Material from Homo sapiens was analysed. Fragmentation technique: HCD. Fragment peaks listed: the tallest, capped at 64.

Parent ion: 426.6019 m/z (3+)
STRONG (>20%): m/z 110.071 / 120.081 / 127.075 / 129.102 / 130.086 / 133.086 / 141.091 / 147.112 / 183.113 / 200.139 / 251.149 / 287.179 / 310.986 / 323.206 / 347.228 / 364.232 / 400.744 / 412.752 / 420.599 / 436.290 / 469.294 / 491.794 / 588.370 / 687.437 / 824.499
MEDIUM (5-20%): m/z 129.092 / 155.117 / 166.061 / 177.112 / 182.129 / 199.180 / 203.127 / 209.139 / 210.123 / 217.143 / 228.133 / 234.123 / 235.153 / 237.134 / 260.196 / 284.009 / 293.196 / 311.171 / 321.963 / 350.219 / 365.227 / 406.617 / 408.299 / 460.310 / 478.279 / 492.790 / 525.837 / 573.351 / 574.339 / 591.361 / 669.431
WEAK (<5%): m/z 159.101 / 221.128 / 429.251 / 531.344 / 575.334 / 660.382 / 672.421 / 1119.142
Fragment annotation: H immonium (110.071), y1-18 (129.102), y1-17 (130.086), y1 (147.112), a2 (200.139), internal HV-28 (209.139), b2-18 (210.123), b2 (228.133), internal HV (237.134), internal IH (251.149), y2 (260.196), b5-18^2 (287.179), b3-18 (323.206), y3 (347.228), internal IHV (350.219), internal IIH (364.232), b7-18^2 (365.227), b8-18^2 (400.744), y8^2 (412.752), precursor-18^3 (420.599), b4-18 (436.290), y4 (460.310), y9^2 (469.294), y10^2 (525.837), y5 (531.344), b5-18 (573.351), b5-17 (574.339), y6 (588.370), b5 (591.361), y7-18 (669.431), b6-18 (672.421), y7 (687.437), y8 (824.499)
What it could be:
1. QVIIHVGALSLK 99%
Mods: none
Calculated mass: 1276.7867 Da
Error: -2.2 ppm
Explained intensity: 67%
Bond coverage: 10 of 11
Precursor neutral mass: 1276.784 Da